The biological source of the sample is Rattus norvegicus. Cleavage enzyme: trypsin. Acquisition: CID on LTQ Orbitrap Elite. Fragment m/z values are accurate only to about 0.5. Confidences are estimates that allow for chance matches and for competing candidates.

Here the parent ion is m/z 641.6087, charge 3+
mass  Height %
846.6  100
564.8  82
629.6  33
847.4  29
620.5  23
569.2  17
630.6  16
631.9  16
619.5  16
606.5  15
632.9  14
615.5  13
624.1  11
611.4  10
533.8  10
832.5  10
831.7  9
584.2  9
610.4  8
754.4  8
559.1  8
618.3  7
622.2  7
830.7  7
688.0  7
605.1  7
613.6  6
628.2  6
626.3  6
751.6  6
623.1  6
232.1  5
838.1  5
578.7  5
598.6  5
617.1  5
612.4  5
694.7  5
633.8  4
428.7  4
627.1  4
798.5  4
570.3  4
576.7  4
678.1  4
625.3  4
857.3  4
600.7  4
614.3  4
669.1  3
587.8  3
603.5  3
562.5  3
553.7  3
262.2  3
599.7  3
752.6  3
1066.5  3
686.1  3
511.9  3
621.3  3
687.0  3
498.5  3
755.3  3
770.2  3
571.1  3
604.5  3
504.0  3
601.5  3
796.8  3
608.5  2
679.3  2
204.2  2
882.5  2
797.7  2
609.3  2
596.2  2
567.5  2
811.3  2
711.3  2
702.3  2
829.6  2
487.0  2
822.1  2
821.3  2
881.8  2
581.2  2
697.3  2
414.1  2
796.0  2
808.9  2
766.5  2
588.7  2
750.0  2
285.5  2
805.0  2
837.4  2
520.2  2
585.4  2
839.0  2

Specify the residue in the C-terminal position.
Arginine, symbol R.

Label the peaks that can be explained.
  569.2 y4
  697.3 y5
  754.4 y6
  882.5 y7
  1066.5 y9
  533.8 y9++
  619.5 y11++
  846.6 y15++
  564.8 y15+++
  232.1 b2
  857.3 b8
  610.4 y11-H2O++
  570.3 y4 M+1
  755.3 y6 M+1

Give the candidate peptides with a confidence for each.
C[+57.0215]APGYHGNPSQGQPC[+57.0215]HR
Posterior probability: 0.99
Close rivals: none

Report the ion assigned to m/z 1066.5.
mz=1066.5; ion=y9; description=the last 9 residues (PSQGQPCHR), charge 1+

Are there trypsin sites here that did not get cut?
None.

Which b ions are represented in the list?
b2 and b8.

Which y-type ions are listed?
y4, y5, y6, y7, y9, y11 and y15.